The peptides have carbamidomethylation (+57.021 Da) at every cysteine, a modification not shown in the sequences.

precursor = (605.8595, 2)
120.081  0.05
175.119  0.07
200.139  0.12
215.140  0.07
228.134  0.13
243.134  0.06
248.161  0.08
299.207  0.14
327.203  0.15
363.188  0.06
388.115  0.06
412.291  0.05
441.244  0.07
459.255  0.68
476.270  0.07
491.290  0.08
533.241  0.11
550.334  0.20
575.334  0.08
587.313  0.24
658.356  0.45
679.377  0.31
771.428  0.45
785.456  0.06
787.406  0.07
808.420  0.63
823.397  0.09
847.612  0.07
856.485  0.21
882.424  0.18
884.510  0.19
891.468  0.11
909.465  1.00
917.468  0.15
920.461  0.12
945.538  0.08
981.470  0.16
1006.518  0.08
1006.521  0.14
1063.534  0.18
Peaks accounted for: 459.26 = y(5) | 587.31 = y(7) +GA | 658.36 = y(8) +A | 771.43 = y(9) +L | 884.51 = y(10) +L | 228.13 = b(3) +IGG | 327.20 = b(4) +V | 441.24 = y(5)-H2O | 200.14 = a(3) | 299.21 = a(4)
Candidate: IGGVLLAGAPGTGK (highly likely)
Mods: none | Chemical formula: C54H95N15O16 | Calculated mass: 1209.7081 Da | Precursor mass error: -3.0 ppm | Bonds covered: 6 of 13 | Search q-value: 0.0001 | Organism: Chlamydomonas reinhardtii | Precursor neutral mass: 1209.704 Da | Stretches of unproven order: I1-G3, G8-A9, P10-K14
Likely also present: FGPTEEYIVR, charge 2, m/z 605.81; its peaks: 175.12 = y(1) | 550.33 = y(4) | 679.38 = y(5) | 808.42 = y(6) | 909.47 = y(7) | 1006.52 = y(8) | 1063.53 = y(9)

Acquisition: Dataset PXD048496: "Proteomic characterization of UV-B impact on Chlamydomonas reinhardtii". Source species: Chlamydomonas reinhardtii. Recorded for this sample: material: cells, membrane-enriched pellet; treatment: control (UV-B blocked); time: 16 h; medium: High Salt Medium. The proteins were cleaved with trypsin. Acquired on Q Exactive HF.